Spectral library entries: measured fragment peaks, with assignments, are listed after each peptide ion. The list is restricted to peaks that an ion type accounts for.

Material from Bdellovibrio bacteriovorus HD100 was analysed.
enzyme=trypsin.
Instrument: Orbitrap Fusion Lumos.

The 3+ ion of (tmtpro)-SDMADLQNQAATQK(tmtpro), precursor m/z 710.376
305.215, 244 tag ion
392.246, 114 b1
451.320, 547 y1
507.272, 173 b2
579.378, 216 y2
638.313, 111 b3
680.425, 330 y3
751.461, 307 y4
822.505, 218 y5
824.374, 999 b5
937.463, 515 b6
1065.519, 186 b7
Reliability: confident

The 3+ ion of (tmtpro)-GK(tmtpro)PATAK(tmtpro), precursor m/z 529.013
305.214, 234 tag ion
362.237, 134 b1
397.772, 313 b2++
451.320, 319 y1
481.816, 134 b4++
522.357, 224 y2
532.342, 154 b5++
567.857, 100 b6++
623.406, 221 y3
694.442, 123 y4
791.494, 999 y5
Reliability: confident

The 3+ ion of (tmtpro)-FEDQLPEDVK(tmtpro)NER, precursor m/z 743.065
305.215, 125 tag ion
452.280, 180 b1
475.290, 590 y5++
532.801, 147 y6++
581.328, 227 b2
645.852, 336 y8++
696.348, 511 b3
757.910, 155 y10-NH3++
766.419, 285 y10++
824.407, 481 b4
937.495, 355 b5
949.565, 207 y5
1273.664, 110 y8-NH3
1290.695, 999 y8
Reliability: confident

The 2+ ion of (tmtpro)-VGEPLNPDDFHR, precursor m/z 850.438
175.119, 356 y1
305.216, 167 tag ion
376.289, 207 a1
404.283, 545 b1
459.245, 999 y3
574.271, 585 y4
590.349, 767 b3
841.931, 248 precursor-NH3++
842.429, 309 precursor-NH3++ iso1
914.529, 223 b6
1110.532, 241 y9
Reliability: confident

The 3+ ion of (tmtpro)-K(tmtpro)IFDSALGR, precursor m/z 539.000
305.215, 91 tag ion
369.263, 83 b1++
425.801, 92 b2++
503.293, 999 y5
556.852, 207 b4++
600.368, 180 b5++
635.886, 224 b6++
692.425, 75 b7++
878.472, 179 y8
Reliability: confident

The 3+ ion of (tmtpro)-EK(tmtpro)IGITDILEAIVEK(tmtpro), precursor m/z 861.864
305.214, 178 tag ion
451.320, 360 y1
575.377, 244 b5++
580.360, 406 y2
679.428, 506 y3
683.414, 999 b7++
739.954, 369 b8++
740.459, 502 b8++ iso1
792.513, 214 y4
796.496, 336 b9++
863.549, 302 y5
896.539, 323 b11++
897.039, 406 b11++ iso1
953.076, 154 b12++
992.596, 252 y6
Reliability: confident